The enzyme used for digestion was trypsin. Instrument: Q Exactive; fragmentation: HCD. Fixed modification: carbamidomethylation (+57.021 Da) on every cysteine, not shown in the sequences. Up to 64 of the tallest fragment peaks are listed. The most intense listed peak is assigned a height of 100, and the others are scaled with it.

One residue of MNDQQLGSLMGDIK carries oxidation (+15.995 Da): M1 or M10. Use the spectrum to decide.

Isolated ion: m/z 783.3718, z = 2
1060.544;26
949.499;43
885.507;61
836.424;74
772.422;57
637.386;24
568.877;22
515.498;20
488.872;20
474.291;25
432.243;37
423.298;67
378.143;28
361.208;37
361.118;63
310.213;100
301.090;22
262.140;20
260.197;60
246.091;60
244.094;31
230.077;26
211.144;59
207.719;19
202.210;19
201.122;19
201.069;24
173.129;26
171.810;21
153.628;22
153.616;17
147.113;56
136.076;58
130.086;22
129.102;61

Position of the modification: M10. Written out: MNDQQLGSLM[Oxidation]GDIK. Modification at M10 explains b2 at 246.091, b3 at 361.118 and y8 at 836.424; modification at M1 does not.

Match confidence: 99%
Labelled peaks: 129.102 y1-18 | 130.086 y1-17 | 147.113 y1 | 246.091 b2 | 260.197 y2 | 361.118 b3 | 432.243 y4 | 772.422 y8-64 | 836.424 y8 | 885.507 y9-64 | 949.499 y9 | 1060.544 y10-17